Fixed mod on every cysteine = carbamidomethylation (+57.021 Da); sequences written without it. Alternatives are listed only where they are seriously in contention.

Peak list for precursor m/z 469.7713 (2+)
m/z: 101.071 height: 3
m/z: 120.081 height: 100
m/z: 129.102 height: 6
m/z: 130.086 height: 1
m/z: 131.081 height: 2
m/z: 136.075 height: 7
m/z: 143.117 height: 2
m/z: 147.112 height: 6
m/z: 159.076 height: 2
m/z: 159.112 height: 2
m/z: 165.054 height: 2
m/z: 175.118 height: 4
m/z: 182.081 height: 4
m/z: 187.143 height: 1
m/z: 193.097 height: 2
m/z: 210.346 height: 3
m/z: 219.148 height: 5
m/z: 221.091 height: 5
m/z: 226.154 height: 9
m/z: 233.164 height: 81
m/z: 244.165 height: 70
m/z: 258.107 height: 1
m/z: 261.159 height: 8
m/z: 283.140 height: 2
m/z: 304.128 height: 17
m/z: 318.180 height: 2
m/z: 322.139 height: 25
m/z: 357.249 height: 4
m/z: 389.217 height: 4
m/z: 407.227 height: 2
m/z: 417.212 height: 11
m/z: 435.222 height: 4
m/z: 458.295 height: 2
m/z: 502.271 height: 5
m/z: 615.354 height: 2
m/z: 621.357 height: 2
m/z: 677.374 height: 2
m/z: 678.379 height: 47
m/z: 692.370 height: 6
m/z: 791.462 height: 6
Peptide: FIGYTIPK (prob. 99%)
PTMs: none
Chemical formula: C47H71N9O11
Calculated monoisotopic mass: 937.5273 Da
Mass error: +0.8 ppm
Matched intensity: 86%
Bonds covered: 7 of 7
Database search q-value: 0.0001
Assigned peaks: 147.112 y_1 | 244.165 y_2 | 357.249 y_3 | 458.295 y_4 | 621.357 y_5 | 678.379 y_6 | 791.462 y_7 | 261.159 b_2 | 318.180 b_3 | 129.102 y_1-18 | 130.086 y_1-17 | 226.154 y_2-18 | 233.164 a_2 | 193.097 internal-GY-28 | 221.091 internal-GY | 304.128 internal-GYT-18 | 322.139 internal-GYT | 435.222 internal-IGYT | 120.081 imm. F | 136.075 imm. Y

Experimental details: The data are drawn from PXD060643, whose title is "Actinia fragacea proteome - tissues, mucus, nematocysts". The specimen is from Actinia fragacea. Sample details: material: nematocysts; extract: SDT buffer protein extract, trypsin digest. Cleavage enzyme: trypsin. Acquisition was done on Q Exactive HF.